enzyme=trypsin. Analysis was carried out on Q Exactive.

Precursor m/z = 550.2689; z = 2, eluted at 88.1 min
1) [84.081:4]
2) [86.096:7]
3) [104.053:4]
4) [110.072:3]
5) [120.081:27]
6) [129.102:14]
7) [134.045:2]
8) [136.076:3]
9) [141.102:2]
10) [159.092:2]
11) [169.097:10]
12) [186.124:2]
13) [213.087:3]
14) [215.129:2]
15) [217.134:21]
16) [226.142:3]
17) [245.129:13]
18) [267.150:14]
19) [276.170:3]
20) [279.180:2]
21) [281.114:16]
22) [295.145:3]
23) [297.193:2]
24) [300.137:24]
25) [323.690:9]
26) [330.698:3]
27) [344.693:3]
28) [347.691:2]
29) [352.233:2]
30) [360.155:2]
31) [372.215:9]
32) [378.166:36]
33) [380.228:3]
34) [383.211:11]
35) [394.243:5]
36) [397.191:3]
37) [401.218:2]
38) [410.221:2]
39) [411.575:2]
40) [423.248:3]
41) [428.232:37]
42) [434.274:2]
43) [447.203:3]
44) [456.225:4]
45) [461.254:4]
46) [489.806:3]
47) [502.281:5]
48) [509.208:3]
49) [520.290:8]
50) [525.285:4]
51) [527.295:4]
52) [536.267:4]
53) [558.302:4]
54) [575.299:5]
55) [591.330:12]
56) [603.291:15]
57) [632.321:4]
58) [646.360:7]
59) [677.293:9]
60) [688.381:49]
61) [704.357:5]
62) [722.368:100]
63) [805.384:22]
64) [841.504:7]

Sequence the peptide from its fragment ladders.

Precursor record: m/z 550.2689 | charge 2+ | neutral mass 1098.523 Da.

From the C-terminus, the y series, with water plus one proton (19.018) as its origin:
y1 134.045: +115.027 = D
y2 281.114: +147.069 = F
y3 378.166: +97.052 = P
y4 509.208: +131.042 = M
y6 677.293: +168.085 = a gap that fits A + P (order open)
y7 805.384: +128.091 = K
MH+ minus the last y ion: 294.15 = a gap consistent with F + F

b series, read from the N-terminus, beginning at a proton (1.007):
b2 295.145: +294.138 = a gap consistent with F + F
b4 520.290: +225.145 = a gap that fits K + P (order open)
b5 591.330: +71.040 = A
b6 722.368: +131.038 = M
Difference between MH+ less water and the last b ion: 359.15 = a gap (residues unknown)

From b 520.290, y 677.293 and the neutral mass: 97.05 = P

Result: (294.138 Da)KPAMPFD, incomplete where a mass is shown.

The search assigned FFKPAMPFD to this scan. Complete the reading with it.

FF accounts for the 294.138 gap (calc. 294.137).
The whole peptide comes to 1098.521 Da, against 1098.523 measured.

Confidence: firm
Peak annotations: [(84.081, "imm. K-NH3"), (104.053, "imm. M"), (120.081, "imm. F"), (134.045, "y1"), (141.102, "int. PA-CO"), (169.097, "int. PA"), (217.134, "int. PF-CO"), (245.129, "int. PF"), (267.150, "a2"), (276.170, "int. FK"), (281.114, "y2"), (295.145, "b2"), (297.193, "int. KPA"), (300.137, "int. PAM"), (360.155, "y3-H2O"), (378.166, "y3"), (397.191, "int. PAMP"), (410.221, "b7 2+"), (428.232, "int. KPAM"), (447.203, "int. AMPF"), (502.281, "b4-H2O"), (509.208, "y4"), (520.290, "b4"), (591.330, "b5"), (677.293, "y6"), (704.357, "b6-H2O"), (722.368, "b6"), (805.384, "y7")]